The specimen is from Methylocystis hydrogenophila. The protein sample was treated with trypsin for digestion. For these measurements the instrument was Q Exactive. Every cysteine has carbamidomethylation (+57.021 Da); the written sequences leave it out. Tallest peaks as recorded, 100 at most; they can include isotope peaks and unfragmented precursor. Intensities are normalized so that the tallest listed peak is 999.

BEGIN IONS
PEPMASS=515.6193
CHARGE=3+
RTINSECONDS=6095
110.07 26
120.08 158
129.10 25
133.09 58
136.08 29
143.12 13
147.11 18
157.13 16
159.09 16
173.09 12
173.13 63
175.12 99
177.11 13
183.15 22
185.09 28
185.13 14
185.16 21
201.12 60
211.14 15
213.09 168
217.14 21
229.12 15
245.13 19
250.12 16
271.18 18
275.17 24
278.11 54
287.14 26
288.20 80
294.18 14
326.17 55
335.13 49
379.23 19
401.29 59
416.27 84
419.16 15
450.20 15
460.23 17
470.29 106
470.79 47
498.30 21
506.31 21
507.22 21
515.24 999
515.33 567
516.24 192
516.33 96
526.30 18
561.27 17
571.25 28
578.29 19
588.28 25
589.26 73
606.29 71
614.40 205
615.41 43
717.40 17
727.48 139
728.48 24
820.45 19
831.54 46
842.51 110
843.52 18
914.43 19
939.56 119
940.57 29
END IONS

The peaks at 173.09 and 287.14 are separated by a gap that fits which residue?
A difference of 114.05 is observed; it matches asparagine (N), residue mass 114.04.

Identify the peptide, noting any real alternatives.
ATNYGVPDLVNLIR (99%)

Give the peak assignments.
136.08	imm(Y)
173.09	b2
175.12	y1
185.09	internal-PD-CO
201.12	internal-DL-CO
213.09	internal-PD
229.12	internal-DL
250.12	internal-NY-CO
271.18	y2-NH3
278.11	internal-NY
287.14	b3
288.20	y2
326.17	internal-PDL
335.13	internal-NYG
401.29	y3
450.20	b4
470.29	y8++
470.79	y8++ isotope
498.30	y4-NH3
507.22	b5
588.28	b6-H2O
589.26	b6-NH3
606.29	b6
614.40	y5
615.41	y5 isotope
727.48	y6
728.48	y6 isotope
842.51	y7
843.52	y7 isotope
914.43	b9-NH3
939.56	y8
940.57	y8 isotope

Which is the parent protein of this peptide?
Alpha/beta hydrolase (EHO51_02405, A0A3G8M131, Methylocystis rosea), residues 191 to 204; number of other genes with the same peptide: 1.

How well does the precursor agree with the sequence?
theoretical_mz=515.6192; error=+0.1 ppm.

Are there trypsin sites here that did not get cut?
Zero.